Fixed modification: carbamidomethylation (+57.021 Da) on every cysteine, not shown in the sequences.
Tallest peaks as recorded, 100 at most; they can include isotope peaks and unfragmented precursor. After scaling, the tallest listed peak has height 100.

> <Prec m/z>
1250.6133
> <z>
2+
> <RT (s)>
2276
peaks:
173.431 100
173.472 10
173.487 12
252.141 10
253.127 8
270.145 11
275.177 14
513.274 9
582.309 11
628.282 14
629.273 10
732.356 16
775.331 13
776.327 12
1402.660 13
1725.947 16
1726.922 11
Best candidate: [Delta:H(2)C(2)]-DKWGDFPIIAAGGIWDNDDIQK, probability 40%
Measured neutral mass: 2499.212 Da
Explained peaks:
| m/z | ion |
|---|---|
| 732.356 | y6 |
| 628.282 | b5 |
| 775.331 | b6 |
| 1402.660 | y13 |
| 270.145 | b2 |

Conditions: Origin (species): Fusobacterium nucleatum subsp. nucleatum ATCC 23726. Experimental condition: strain: ATCC 23726. The enzyme used for digestion was trypsin. Acquisition details: instrument Orbitrap Fusion, fragmentation HCD.